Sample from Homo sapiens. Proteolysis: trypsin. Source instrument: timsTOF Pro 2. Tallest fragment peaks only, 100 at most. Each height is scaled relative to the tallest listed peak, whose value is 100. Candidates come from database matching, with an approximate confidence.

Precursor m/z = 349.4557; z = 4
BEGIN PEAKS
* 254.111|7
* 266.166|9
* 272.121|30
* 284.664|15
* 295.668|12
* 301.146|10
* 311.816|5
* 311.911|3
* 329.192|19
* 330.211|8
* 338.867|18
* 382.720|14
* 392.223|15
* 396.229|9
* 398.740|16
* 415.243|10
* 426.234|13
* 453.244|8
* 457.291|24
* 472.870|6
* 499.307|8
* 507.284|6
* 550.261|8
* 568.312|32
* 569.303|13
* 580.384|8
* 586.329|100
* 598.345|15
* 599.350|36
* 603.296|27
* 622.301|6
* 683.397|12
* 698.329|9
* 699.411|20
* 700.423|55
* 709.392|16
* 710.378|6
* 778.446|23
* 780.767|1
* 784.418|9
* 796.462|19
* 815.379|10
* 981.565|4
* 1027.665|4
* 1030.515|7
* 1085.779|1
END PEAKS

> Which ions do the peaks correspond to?
y3 +GPR: 329.192
y4 +K: 457.291
y5 +E: 586.329
y6 +I: 699.411
y7 +P: 796.462
y7^2: 398.740
y7^3: 266.166
y9 +GK: 981.565
b3 +GKD: 301.146
b6 +IGK: 599.350
y5-H2O: 568.312
y5-NH3: 569.303
y5-H2O^2: 284.664
y7-H2O: 778.446
b4-H2O: 396.229
b5-H2O: 453.244

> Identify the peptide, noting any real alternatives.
{"GKDIGKPIEKGPR": 0.99}

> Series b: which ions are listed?
b3 and b6.

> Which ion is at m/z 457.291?
The identity of the m/z 457.291 peak is y4: the last 4 residues (KGPR), charge 1+.

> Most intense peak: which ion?
m/z 586.329 is due to y5, that is, the last 5 residues (EKGPR), charge 1+.

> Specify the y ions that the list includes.
y3, y4, y5, y6, y7 and y9.